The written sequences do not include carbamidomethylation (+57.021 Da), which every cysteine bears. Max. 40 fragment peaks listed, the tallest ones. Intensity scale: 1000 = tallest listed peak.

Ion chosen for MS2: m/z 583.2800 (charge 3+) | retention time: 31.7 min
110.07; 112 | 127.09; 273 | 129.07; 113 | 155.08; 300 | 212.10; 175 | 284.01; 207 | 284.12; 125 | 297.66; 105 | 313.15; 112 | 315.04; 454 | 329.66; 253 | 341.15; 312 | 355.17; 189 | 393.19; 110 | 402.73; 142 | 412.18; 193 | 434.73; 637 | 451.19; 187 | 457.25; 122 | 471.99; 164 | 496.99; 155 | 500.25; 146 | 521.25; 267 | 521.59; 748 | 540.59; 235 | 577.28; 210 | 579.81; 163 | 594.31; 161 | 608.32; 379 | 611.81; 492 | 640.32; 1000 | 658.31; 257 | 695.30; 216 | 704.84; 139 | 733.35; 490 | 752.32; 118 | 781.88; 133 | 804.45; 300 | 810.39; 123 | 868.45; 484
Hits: {"GAGPGEGPAADPLHQAM[+15.9949]R": "near certain"}
Elemental formula: C72H114N24O25S
Calculated monoisotopic mass: 1746.8108 Da
Precursor error: +4.2 ppm
Backbone bonds with an ion: 10 of 17
From protein: Bcl-2-like protein 2 (BCL2L2, Q92843)
Neutral mass: 1746.818 Da
Residues whose order the peaks leave open: G1-A2, P8-D11, P12-L13, A16-R18
Assignments:
110.07  immonium H
127.09  GP-CO internal
129.07  b2
155.08  GP internal
212.10  GPG internal
284.12  PGE internal
297.66  y5-CH4SO^2
329.66  y5^2
341.15  GPGE internal
355.17  EGPA internal
393.19  y3
402.73  y7-CH4SO^2
434.73  y7^2
451.19  b6-H2O
457.25  y4-CH4SO
521.25  y4
521.59  y15^3
540.59  y16^3
577.28  precursor-H2O^3
579.81  y11-CH4SO^2
608.32  y12-CH4SO^2
611.81  y11^2
640.32  y12^2
658.31  y5
704.84  y13^2
733.35  y14^2
781.88  y15^2
804.45  y7-CH4SO
810.39  y16^2
868.45  y7

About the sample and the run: Sampled organism(s): Homo sapiens. The method of fragmentation was HCD.